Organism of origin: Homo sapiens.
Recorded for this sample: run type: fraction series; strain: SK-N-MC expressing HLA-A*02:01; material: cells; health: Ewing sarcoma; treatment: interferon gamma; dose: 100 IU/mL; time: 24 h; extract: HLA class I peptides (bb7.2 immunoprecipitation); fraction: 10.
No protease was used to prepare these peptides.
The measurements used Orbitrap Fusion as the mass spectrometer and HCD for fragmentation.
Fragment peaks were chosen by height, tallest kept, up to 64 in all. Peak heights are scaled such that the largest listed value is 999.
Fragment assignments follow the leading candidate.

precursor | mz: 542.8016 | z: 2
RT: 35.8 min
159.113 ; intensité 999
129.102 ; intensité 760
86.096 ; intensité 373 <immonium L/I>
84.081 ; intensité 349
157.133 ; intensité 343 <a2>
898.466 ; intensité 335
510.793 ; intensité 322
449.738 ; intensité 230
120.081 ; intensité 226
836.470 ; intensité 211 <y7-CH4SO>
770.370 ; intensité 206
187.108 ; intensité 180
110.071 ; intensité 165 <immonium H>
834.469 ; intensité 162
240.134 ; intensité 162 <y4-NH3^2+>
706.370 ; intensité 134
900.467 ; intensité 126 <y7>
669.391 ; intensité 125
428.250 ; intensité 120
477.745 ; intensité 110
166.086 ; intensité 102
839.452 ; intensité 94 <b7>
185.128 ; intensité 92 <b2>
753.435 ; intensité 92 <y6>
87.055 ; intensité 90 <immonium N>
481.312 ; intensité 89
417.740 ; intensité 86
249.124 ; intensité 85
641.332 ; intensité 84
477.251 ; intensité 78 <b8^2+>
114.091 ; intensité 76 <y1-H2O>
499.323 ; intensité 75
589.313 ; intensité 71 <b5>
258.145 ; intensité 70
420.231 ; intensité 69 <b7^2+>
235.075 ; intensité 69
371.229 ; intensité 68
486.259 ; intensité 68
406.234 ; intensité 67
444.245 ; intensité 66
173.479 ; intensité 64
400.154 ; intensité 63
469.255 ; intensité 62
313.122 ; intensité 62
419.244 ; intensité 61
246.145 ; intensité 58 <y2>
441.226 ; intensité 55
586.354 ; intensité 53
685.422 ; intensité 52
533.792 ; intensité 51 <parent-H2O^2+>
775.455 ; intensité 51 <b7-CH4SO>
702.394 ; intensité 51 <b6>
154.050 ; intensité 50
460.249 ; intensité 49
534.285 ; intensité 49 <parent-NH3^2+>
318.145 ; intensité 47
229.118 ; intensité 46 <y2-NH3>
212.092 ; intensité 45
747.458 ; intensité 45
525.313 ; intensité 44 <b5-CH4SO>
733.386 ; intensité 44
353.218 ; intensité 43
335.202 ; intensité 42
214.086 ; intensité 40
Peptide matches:
  AIM(ox)TRLHNL | confident
Mods: oxidation on M3; Molecular formula: C46H81N15O13S; Theoretical neutral mass: 1083.5859 Da; Error: +2.5 ppm; Share of listed intensity explained: 28%; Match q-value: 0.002; Order taken from the database: A1-I2, T4-R5